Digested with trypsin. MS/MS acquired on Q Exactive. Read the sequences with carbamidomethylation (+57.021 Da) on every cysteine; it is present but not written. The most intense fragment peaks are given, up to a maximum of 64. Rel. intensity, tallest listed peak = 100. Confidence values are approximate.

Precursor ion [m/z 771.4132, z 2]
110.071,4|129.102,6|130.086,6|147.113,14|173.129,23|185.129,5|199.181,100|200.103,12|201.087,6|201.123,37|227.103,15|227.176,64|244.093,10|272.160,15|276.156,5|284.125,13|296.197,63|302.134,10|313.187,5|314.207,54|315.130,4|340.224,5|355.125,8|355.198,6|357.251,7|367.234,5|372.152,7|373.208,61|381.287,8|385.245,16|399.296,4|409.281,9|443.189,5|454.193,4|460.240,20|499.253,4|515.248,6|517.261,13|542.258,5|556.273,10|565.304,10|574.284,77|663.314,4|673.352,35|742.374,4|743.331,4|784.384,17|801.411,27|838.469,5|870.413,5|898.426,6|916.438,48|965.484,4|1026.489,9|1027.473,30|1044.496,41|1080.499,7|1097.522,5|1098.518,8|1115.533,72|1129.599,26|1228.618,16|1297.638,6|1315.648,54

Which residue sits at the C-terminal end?
Lysine, i.e. K.

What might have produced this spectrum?
ILSLAQDQVGGSPEK
Confidence: near certain

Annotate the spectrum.
147.11 y1; 276.16 y2; 373.21 y3; 460.24 y4; 517.26 y5; 574.28 y6; 673.35 y7; 801.41 y8; 916.44 y9; 1044.50 y10; 1115.53 y11; 1228.62 y12; 1315.65 y13; 227.18 b2; 314.21 b3; 129.10 y1-H2O; 130.09 y1-NH3; 355.20 y3-H2O; 499.25 y5-H2O; 556.27 y6-H2O; 784.38 y8-NH3; 898.43 y9-H2O; 1026.49 y10-H2O; 1027.47 y10-NH3; 1097.52 y11-H2O; 1297.64 y13-H2O; 296.20 b3-H2O; 409.28 b4-H2O; 199.18 a2; 173.13 internal LS-CO; 185.13 internal LA; 200.10 internal AQ; 201.12 internal LS; 227.10 internal PE; 244.09 internal QD; 272.16 internal SLA; 313.19 internal LAQ; 315.13 internal AQD; 372.15 internal QDQ; 385.25 internal LSLA; 443.19 internal AQDQ

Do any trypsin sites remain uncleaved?
Zero.

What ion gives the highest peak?
The ion a2 gives the peak at m/z 199.181; it corresponds to the first 2 residues (IL), charge 1+, minus CO.

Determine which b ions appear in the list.
b2 and b3.